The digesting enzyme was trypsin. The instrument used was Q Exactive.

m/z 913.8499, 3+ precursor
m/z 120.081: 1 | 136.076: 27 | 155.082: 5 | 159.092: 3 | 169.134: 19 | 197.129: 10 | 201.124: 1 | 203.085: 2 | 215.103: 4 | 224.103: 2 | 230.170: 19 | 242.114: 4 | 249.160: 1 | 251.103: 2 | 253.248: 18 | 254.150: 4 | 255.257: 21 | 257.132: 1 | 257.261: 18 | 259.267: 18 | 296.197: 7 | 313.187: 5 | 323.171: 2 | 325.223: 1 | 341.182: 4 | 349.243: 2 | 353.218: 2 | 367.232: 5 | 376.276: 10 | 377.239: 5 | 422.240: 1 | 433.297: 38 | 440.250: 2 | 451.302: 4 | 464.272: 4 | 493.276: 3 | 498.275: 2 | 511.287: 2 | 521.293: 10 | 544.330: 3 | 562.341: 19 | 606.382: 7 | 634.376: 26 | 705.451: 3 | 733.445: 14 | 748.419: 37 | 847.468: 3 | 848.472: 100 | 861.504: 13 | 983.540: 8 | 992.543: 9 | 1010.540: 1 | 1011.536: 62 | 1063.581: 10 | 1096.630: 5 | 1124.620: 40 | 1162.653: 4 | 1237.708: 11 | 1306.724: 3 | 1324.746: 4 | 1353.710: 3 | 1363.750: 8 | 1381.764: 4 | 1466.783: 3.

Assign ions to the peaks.
imm F 120.081 | imm Y 136.076 | internal GP 155.082 | imm W 159.092 | internal PV-CO 169.134 | internal PV 197.129 | internal IS 201.124 | internal AM 203.085 | internal VD 215.103 | internal SGP-H2O 224.103 | cleaved tag 230.170 | internal SGP 242.114 | internal GPV 254.150 | internal PVV 296.197 | internal SGPV 341.182 | a1 349.243 | internal GPVV 353.218 | internal PVVA 367.232 | y1 376.276 | b1 377.239 | y2 433.297 | b2 464.272 | internal PVVAM 498.275 | b3 521.293 | y3-H2O 544.330 | y3 562.341 | a4 606.382 | b4 634.376 | a5 705.451 | b5 733.445 | y4 748.419 | b6 848.472 | y5 861.504 | a7 983.540 | y6 992.543 | b7 1011.536 | y7 1063.581 | a8 1096.630 | b8 1124.620 | y8 1162.653 | b9 1237.708 | b10-H2O 1306.724 | b10 1324.746 | b11-H2O 1363.750 | b11 1381.764

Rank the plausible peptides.
1) [+229.1629]-FSGLVDYIISGPVVAMIWEGK[+229.1629] (0.99)